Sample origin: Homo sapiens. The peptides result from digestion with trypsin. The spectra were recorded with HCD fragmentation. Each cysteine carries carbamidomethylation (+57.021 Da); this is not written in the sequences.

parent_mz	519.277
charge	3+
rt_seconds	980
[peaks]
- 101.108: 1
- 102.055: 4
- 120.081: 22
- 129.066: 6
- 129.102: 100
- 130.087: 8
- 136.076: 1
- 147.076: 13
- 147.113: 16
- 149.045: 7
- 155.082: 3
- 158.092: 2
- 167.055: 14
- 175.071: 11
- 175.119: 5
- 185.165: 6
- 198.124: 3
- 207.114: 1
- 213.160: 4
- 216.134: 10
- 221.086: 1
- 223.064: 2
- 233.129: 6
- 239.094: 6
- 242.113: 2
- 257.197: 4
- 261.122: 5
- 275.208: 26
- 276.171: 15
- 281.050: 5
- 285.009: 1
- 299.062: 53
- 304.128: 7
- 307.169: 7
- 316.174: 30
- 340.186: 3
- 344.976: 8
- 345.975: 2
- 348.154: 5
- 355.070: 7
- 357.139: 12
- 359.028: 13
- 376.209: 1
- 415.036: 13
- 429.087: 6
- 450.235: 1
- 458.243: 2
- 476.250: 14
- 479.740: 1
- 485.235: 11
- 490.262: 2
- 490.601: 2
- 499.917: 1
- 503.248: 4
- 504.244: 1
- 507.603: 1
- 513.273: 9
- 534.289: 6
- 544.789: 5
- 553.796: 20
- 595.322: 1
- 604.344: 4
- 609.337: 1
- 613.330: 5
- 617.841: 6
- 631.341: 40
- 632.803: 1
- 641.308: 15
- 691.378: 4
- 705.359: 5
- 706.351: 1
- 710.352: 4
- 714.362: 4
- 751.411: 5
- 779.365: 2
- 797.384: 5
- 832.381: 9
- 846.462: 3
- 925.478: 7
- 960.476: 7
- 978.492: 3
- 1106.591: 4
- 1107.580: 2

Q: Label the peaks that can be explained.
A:
y1 147.113
y2 275.208
y5 534.289
y6 631.341
y6^2 316.174
y8 846.462
y10 1106.591
y10^2 553.796
y11^2 617.841
y12^2 691.378
y13^3 490.262
b2 175.071
b4 450.235
b6 710.352
b7 797.384
b8 925.478
b12^2 641.308
b13^2 705.359
y1-H2O 129.102
y1-NH3 130.087
y2-H2O 257.197
y6-H2O 613.330
y6-H2O^2 307.169
y10-H2O^2 544.789
b3-H2O 304.128
b7-H2O 779.365
a2 147.076
p-H2O^3 513.273
PG internal 155.082
SK-H2O internal 198.124
SK internal 216.134
PY-CO internal 233.129
PGS internal 242.113
PY internal 261.122
FK internal 276.171
PYS internal 348.154
PGSD internal 357.139
KPYS internal 476.250
PGSDK internal 485.235
immonium K 101.108
immonium F 120.081
immonium Y 136.076
y13^3 M+1 490.601

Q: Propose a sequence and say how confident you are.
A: SSFKPYSKPGSDKK
How sure: 0.99
Lower-ranked matches: none